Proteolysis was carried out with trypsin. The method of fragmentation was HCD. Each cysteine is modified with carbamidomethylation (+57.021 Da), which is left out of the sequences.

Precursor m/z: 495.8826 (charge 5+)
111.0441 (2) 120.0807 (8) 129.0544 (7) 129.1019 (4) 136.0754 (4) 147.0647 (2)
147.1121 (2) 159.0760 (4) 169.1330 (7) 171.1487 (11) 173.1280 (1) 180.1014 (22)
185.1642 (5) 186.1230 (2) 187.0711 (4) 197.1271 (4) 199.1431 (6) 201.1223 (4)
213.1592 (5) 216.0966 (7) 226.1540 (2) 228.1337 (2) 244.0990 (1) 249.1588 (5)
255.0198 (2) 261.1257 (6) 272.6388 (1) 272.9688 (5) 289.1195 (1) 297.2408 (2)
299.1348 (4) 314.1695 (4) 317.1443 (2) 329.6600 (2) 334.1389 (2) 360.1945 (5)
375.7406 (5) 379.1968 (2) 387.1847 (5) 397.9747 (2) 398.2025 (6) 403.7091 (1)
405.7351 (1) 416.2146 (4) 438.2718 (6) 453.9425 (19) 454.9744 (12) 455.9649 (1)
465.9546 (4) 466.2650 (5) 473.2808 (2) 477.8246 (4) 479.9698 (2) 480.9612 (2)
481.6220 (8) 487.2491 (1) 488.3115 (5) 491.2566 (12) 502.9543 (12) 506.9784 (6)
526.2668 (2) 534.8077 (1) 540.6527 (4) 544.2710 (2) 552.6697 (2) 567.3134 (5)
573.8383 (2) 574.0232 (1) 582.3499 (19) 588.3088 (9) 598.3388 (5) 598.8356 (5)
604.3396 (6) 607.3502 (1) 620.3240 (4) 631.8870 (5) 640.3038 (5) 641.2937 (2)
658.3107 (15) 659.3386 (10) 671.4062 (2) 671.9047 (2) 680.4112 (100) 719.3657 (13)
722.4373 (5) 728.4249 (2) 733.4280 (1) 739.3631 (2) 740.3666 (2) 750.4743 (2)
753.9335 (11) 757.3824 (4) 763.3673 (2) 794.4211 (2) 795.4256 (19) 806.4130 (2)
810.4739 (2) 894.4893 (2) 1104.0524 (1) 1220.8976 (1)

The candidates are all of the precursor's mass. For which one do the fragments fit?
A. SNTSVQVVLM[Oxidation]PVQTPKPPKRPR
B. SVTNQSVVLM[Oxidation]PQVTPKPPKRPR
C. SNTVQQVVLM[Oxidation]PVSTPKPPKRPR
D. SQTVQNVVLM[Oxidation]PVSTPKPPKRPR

Candidate D. b and y ions matched in the spectrum: 3 for A, 3 for B, 13 for C and 17 for D.

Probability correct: 99%
Ions assigned: {"y6": 750.4743, "y6²⁺": 375.7406, "y8²⁺": 488.3115, "y10²⁺": 582.3499, "y11²⁺": 631.8870, "y12²⁺": 680.4112, "y12³⁺": 453.9425, "y13²⁺": 753.9335, "y13³⁺": 502.9543, "y14²⁺": 810.4739, "y14³⁺": 540.6527, "b2": 216.0966, "b3": 317.1443, "b4": 416.2146, "b5": 544.2710, "b6": 658.3107, "b7": 757.3824, "y10-NH3²⁺": 573.8383, "y12-H2O²⁺": 671.4062, "y12-NH3²⁺": 671.9047, "b3-H2O": 299.1348, "b4-H2O": 398.2025, "b5-H2O": 526.2668, "b6-H2O": 640.3038, "b6-NH3": 641.2937, "b7-H2O": 739.3631, "b7-NH3": 740.3666, "int PV-CO": 169.1330, "int VV-CO": 171.1487, "int TV-CO": 173.1280, "int VL-CO": 185.1642, "int PV": 197.1271, "int VV": 199.1431, "int TV": 201.1223, "int VL": 213.1592, "int PK": 226.1540, "int VQ": 228.1337, "int LM[Oxidation]": 261.1257, "int VLM[Oxidation]": 360.1945}